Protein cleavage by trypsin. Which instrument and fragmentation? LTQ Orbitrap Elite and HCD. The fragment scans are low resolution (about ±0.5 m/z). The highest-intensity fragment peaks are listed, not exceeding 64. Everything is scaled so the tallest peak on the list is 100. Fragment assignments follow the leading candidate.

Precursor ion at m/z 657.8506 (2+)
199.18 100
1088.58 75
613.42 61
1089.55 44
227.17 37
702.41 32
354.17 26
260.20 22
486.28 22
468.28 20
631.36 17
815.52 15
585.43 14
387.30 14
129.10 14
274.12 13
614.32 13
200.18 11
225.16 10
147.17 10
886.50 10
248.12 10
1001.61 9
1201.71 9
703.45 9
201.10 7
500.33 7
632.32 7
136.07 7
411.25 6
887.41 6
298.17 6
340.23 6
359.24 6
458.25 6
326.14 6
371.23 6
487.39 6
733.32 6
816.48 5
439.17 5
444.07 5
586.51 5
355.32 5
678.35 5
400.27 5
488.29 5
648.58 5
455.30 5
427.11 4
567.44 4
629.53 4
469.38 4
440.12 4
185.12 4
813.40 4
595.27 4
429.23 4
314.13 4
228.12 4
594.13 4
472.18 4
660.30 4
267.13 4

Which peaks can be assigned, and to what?
y(1)+ (147.17), y(2)+ (248.12), y(4)+ (468.28), y(5)+ (631.36), y(6)+ (702.41), y(7)+ (815.52), y(8)+ (886.50), y(9)+ (1001.61), y(10)+ (1088.58), y(11)+ (1201.71), b(2)+ (227.17), b(3)+ (314.13), b(4)+ (429.23), b(5)+ (500.33), b(6)+ (613.42), y(1)-H2O+ (129.10), a(2)+ (199.18), a(6)+ (585.43), immonium Y (136.07), y(4)+ 13C (469.38), y(5)+ 13C (632.32), y(6)+ 13C (703.45), y(7)+ 13C (816.48), y(8)+ 13C (887.41), y(10)+ 13C (1089.55)

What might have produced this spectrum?
- IISDAIAYGYTK (confidence 0.99)

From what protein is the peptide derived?
Uncharacterized protein (Ccel_3182, B8I0E6, Ruminiclostridium cellulolyticum), residues 162 to 173.

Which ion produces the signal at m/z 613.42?
What appears at m/z 613.42 is b(6)+, namely the first 6 residues (IISDAI), charge 1+.

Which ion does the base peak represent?
The annotation at m/z 199.18 is a(2)+, which stands for the first 2 residues (II), charge 1+, minus CO.

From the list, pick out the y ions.
y1, y2, y4, y5, y6, y7, y8, y9, y10 and y11.